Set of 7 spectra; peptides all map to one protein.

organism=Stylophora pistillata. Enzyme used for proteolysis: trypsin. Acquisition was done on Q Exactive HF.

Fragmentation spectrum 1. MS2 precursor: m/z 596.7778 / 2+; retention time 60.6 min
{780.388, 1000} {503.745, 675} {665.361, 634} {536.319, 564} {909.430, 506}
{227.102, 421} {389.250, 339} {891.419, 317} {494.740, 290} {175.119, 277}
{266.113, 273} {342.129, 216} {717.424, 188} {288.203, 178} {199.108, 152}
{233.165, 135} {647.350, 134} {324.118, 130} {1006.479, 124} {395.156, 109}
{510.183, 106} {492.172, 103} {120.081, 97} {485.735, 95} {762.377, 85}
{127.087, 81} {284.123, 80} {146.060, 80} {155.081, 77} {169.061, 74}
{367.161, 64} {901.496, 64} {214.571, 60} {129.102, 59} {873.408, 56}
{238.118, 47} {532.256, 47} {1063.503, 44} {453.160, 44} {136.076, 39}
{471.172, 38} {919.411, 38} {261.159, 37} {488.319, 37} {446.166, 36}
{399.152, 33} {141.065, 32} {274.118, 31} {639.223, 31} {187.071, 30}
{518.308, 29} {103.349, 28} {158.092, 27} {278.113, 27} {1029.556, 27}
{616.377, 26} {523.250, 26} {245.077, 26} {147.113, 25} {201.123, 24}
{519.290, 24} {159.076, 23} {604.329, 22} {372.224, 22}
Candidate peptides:
1. EGPEN[Deamidated]EFTIR (0.99)
Labelled peaks: y6 780.388, y8^2 503.745, y5 665.361, y4 536.319, y7 909.430, internal PE 227.102, y3 389.250, y7-18 891.419, y8-18^2 494.740, y1 175.119, b3-18 266.113, internal PEN[Deamidated] 342.129, y2 288.203, internal PE-28 199.108, y5-18 647.350, internal PEN[Deamidated]-18 324.118, y8 1006.479, b4-18 395.156, b5-18 510.183, Imm-F 120.081, y6-18 762.377, internal GP-28 127.087, b3 284.123, internal GP 155.081, b2-18 169.061, y9^2 532.256, y9 1063.503, internal PEN[Deamidated]E 471.172, internal GPEN[Deamidated] 399.152, b6-18 639.223, b2 187.071, y4-18 518.308, y1-17 158.092, y9-18^2 523.250, internal EN[Deamidated] 245.077, y4-17 519.290, a2 159.076, y3-17 372.224

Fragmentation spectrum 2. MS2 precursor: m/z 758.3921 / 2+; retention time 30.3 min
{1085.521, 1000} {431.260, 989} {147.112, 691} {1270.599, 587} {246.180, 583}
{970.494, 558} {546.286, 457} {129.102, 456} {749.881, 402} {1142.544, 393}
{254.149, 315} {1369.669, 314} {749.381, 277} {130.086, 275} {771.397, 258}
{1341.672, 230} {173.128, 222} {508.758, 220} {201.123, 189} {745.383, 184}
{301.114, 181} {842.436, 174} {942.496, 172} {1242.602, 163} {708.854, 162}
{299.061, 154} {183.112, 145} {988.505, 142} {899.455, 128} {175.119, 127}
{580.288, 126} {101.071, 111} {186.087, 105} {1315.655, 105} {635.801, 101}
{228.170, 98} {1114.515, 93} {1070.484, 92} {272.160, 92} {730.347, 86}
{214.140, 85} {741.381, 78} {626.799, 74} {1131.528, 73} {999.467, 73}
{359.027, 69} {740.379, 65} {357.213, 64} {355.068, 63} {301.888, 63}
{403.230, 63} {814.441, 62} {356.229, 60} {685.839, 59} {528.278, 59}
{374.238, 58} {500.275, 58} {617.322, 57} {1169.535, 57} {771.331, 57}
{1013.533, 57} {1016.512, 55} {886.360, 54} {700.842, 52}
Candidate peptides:
1. VTAIDRDAGAN[Deamidated]GQVK (0.99)
Labelled peaks: b11 1085.521, y4 431.260, y1 147.112, b13 1270.599, y2 246.180, b10 970.494, y5 546.286, y1-18 129.102, parent-17^2 749.881, b12 1142.544, b3-18 254.149, b14 1369.669, parent-18^2 749.381, y1-17 130.086, b7 771.397, a14 1341.672, a2 173.128, y10^2 508.758, b2 201.123, y8 745.383, internal N[Deamidated]GQ 301.114, b8 842.436, a10 942.496, a13 1242.602, y14^2 708.854, b2-18 183.112, b9 899.455, Imm-Q 101.071, internal GQ 186.087, y13 1315.655, b13^2 635.801, y2-18 228.170, y11-17 1114.515, b3 272.160, b13-18^2 626.799, y11 1131.528, y3-17 357.213, a8 814.441, y3-18 356.229, y3 374.238, b5 500.275, y6 617.322, y10 1016.512

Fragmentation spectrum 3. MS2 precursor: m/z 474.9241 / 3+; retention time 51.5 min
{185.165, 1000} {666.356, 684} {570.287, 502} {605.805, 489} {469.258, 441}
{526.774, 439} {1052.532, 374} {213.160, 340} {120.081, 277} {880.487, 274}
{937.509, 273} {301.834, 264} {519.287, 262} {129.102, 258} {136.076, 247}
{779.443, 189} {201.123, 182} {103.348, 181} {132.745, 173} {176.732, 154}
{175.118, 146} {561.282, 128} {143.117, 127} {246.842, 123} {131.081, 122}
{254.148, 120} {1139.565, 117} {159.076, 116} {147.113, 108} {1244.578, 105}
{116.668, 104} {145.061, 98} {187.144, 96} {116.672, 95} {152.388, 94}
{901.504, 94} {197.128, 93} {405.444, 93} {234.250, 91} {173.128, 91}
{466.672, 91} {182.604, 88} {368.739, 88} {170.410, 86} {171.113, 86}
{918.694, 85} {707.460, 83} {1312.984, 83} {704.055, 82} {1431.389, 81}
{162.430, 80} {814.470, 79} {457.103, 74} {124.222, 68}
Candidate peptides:
1. IVASN[Deamidated]GTIFSREK (0.99)
Labelled peaks: a2 185.165, y5 666.356, y10^2 570.287, y11^2 605.805, y8^2 469.258, y9^2 526.774, y9 1052.532, b2 213.160, Imm-F 120.081, y7 880.487, y8 937.509, y4 519.287, y1-18 129.102, y6 779.443, y10-18^2 561.282, internal VA-28 143.117, internal AS-28 131.081, y10 1139.565, internal AS 159.076, y1 147.113, internal VA 171.113

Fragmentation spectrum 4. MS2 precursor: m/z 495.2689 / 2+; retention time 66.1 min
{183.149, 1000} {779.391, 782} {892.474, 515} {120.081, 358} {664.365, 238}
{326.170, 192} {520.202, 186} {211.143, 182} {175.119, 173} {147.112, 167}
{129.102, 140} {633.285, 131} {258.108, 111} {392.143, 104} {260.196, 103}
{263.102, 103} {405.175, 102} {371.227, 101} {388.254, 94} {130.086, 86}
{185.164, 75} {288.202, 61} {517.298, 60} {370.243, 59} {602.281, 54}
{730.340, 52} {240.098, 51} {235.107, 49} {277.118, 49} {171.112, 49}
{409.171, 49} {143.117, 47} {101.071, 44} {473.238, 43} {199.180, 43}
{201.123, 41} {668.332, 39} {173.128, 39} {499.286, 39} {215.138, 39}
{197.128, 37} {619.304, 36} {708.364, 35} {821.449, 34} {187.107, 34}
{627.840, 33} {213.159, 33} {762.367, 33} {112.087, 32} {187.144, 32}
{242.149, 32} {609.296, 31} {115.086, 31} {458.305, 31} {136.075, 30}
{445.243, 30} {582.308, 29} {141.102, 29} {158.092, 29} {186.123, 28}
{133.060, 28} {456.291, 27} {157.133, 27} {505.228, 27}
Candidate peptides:
1. PLDFEQIK (0.99)
Labelled peaks: a2 183.149, y6 779.391, y7 892.474, Imm-F 120.081, y5 664.365, b3 326.170, internal DFEQ 520.202, b2 211.143, y1 147.112, y1-18 129.102, internal EQ 258.108, internal DFE 392.143, y2 260.196, internal DF 263.102, internal FEQ 405.175, y3-17 371.227, y3 388.254, y1-17 130.086, y4 517.298, y3-18 370.243, b5 602.281, b6 730.340, internal EQ-18 240.098, internal DF-28 235.107, internal FE 277.118, Imm-Q 101.071, b4 473.238, y4-18 499.286, y6-17 762.367, internal QI 242.149, a4 445.243, internal LDFE 505.228

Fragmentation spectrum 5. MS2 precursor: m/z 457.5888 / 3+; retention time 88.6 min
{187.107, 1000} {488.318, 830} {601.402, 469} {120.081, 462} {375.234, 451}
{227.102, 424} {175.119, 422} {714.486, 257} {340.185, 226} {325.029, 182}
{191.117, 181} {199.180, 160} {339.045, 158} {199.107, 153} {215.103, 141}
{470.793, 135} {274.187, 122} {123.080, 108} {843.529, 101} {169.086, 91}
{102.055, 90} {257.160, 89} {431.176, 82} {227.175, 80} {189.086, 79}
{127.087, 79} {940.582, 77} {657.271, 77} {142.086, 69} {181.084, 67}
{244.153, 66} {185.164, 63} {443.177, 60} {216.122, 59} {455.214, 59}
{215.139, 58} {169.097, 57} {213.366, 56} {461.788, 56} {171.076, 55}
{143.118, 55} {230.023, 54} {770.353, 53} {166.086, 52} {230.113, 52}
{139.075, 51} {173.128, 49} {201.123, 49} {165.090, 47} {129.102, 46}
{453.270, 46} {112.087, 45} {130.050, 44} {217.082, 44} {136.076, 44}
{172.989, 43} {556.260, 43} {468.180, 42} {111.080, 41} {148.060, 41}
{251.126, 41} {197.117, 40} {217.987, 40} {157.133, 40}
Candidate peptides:
1. DVN[Deamidated]TPEIILTVR (0.95)
Labelled peaks: a2 187.107, y4 488.318, y5 601.402, y3 375.234, internal PE 227.102, y1 175.119, y6 714.486, internal PEI 340.185, internal II-28 199.180, internal TP 199.107, b2 215.103, y8^2 470.793, y2 274.187, y7 843.529, Imm-E 102.055, y2-17 257.160, b4 431.176, internal II 227.175, internal N[Deamidated]T-28 189.086, y8 940.582, b6 657.271, internal N[Deamidated]TPE 443.177, internal LT 215.139, y8-18^2 461.788, b7 770.353, internal TV-28 173.128, internal TV 201.123, internal PEII 453.270, Imm-R-17 112.087, internal N[Deamidated]T 217.082

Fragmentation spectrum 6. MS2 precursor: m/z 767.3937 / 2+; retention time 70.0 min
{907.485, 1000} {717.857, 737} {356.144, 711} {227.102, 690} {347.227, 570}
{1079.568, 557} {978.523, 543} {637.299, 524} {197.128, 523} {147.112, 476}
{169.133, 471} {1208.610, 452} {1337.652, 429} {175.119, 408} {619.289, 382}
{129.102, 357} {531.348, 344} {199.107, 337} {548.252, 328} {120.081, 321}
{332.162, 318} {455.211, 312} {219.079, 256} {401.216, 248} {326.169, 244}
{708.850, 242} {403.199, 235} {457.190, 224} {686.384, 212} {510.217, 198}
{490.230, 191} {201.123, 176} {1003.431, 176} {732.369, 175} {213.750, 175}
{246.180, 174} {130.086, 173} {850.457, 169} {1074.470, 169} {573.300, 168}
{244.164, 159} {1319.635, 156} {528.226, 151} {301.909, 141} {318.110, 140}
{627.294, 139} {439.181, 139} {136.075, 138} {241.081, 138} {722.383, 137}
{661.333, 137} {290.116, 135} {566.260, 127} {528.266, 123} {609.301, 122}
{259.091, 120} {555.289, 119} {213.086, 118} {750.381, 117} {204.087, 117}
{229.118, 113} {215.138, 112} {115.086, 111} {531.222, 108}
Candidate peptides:
1. VPEETAGGFN[Deamidated]AITVK (0.95)
Labelled peaks: y9 907.485, y14^2 717.857, internal PEE 356.144, internal PE 227.102, y3 347.227, y11 1079.568, y10 978.523, b2 197.128, y1 147.112, a2 169.133, y12 1208.610, y13 1337.652, y1-18 129.102, y5 531.348, internal PE-28 199.107, Imm-F 120.081, b4 455.211, b3 326.169, y14-18^2 708.850, internal PEET 457.190, internal TV 201.123, b10 1003.431, y2 246.180, y1-17 130.086, y8 850.457, b11 1074.470, y13-18 1319.635, internal PEETA 528.226, b6 627.294, internal EE-18 241.081, internal EE 259.091, internal IT 215.138

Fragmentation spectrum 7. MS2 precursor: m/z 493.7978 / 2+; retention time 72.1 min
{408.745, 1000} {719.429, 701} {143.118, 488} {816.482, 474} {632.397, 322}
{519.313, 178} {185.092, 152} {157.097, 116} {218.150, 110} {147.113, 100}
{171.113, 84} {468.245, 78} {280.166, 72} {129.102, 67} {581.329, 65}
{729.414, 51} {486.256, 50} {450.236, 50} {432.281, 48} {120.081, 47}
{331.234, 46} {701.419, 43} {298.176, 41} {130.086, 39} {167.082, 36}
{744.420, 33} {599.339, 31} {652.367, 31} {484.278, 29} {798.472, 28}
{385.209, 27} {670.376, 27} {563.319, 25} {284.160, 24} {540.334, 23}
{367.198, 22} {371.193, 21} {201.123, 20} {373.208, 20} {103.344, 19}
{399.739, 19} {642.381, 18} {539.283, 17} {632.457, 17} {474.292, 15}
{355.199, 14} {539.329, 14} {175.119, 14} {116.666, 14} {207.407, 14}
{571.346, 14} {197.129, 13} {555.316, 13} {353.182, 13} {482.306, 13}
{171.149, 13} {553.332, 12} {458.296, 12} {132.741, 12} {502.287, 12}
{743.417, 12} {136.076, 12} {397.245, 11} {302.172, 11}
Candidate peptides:
1. GIPSLSTIAK (0.99)
Labelled peaks: y8^2 408.745, y7 719.429, a2 143.118, y8 816.482, y6 632.397, y5 519.313, internal PS 185.092, internal PS-28 157.097, y2 218.150, y1 147.113, b2 171.113, internal IPS-18 280.166, y1-18 129.102, internal PSLST 486.256, y4 432.281, y3 331.234, y7-18 701.419, internal IPS 298.176, y1-17 130.086, internal PS-18 167.082, internal PSLSTI 599.339, y8-18 798.472, internal PSLS 385.209, internal LST-18 284.160, y2-17 201.123, internal STIA 373.208, y8-18^2 399.739, b4 355.199, b6 555.316, y5-17 502.287, internal LST 302.172

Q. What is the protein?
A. Protocadherin Fat 4 (FAT4, A0A2B4T2G2).